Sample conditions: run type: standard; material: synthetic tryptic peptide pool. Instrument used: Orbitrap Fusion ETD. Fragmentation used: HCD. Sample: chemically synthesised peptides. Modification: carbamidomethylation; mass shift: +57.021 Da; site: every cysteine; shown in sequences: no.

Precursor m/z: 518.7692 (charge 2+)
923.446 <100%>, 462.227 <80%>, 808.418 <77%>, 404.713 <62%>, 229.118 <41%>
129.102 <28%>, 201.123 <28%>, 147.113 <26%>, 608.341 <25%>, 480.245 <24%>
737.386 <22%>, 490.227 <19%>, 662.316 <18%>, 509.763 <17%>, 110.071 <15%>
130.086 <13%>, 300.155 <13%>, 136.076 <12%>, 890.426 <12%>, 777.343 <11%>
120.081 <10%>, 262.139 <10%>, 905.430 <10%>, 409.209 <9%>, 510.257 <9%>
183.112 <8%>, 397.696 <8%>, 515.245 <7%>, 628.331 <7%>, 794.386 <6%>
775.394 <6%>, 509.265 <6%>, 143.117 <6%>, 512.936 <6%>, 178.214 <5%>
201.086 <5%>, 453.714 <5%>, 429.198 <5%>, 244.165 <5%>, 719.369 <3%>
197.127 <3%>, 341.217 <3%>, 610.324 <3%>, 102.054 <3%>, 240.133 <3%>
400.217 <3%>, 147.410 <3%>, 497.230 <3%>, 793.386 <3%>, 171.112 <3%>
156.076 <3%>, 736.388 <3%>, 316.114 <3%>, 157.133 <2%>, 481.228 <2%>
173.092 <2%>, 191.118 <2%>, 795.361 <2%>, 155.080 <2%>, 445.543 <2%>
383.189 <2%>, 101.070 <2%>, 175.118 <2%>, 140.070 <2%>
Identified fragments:
mz,ion
147.11,y(1) +K
262.14,y(2) +D
409.21,y(3) +F
480.25,y(4) +A
608.34,y(5) +K
737.39,y(6) +E
808.42,y(7) +A
404.71,y(7)^2
923.45,y(8) +D
462.23,y(8)^2
229.12,b(2) +ID
300.16,b(3) +A
429.20,b(4) +E
628.33,b(6) +KA
775.39,b(7) +F
890.43,b(8) +D
129.10,y(1)-H2O
130.09,y(1)-NH3
719.37,y(6)-H2O
905.43,y(8)-H2O
453.71,y(8)-NH3^2
610.32,b(6)-H2O
201.12,a(2)
509.76,prec-H2O^2
510.26,prec-NH3^2
173.09,int AE-CO
201.09,int AE
316.11,int DAE
400.22,int AEKA
102.05,imm. E
120.08,imm. F
Call: IDAEKAFDK (firm)
Mods: none | Formula: C46H73N11O16 | Calculated monoisotopic mass: 1035.5237 Da | Precursor mass error: +0.2 ppm | Explained intensity: 79% | Bonds covered: 8 of 8 | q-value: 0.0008 | Specificity: one end was not made by the enzyme